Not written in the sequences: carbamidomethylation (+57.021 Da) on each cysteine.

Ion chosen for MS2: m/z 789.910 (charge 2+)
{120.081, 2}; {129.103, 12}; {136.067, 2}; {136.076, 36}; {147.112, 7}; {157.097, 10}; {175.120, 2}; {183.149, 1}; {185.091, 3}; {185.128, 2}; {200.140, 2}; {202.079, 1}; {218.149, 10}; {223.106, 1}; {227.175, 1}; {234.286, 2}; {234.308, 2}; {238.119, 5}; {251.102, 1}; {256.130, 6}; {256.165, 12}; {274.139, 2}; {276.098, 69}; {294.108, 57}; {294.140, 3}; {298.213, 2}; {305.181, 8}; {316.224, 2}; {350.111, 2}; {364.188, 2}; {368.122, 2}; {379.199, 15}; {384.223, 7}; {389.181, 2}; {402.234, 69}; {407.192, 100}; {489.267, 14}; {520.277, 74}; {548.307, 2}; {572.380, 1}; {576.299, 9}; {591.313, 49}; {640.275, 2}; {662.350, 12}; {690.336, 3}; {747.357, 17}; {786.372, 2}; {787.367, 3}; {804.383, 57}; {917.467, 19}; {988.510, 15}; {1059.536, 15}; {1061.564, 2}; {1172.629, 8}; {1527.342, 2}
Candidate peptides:
  (carb)-SYLLAALGGNSSPSAK: 99%
PTMs: carbamylation on the N-terminus
Chemical formula: C68H111N19O24
Calculated monoisotopic mass: 1577.8049 Da
Explained intensity: 95%
Bonds covered: 14 of 15
Protein match: Large ribosomal subunit protein P2 (RPLP2, P05387)
Organism: Homo sapiens
Observed mass: 1577.805 Da
Order not fixed by the main ion series: S1-Y2
Marked peaks: y(1)-H2O at 129.103, immonium Y at 136.076, y(1) at 147.112, int SP-CO at 157.097, int SP at 185.091, int LA at 185.128, y(2)-H2O at 200.140, y(2) at 218.149, int LL at 227.175, int PSA-H2O at 238.119, int PSA at 256.130, int LAA at 256.165, b(2)-H2O at 276.098, b(2) at 294.108, int LLA at 298.213, y(3) at 305.181, a(3) at 379.199, y(4)-H2O at 384.223, b(3)-H2O at 389.181, y(4) at 402.234, b(3) at 407.192, y(5) at 489.267, b(4) at 520.277, y(6) at 576.299, b(5) at 591.313, b(6) at 662.350, y(7) at 690.336, y(8) at 747.357, y(9)-H2O at 786.372, y(9) at 804.383, y(10) at 917.467, y(11) at 988.510, y(12) at 1059.536, y(13) at 1172.629

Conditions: The material is from Homo sapiens. Acquired with HCD fragmentation.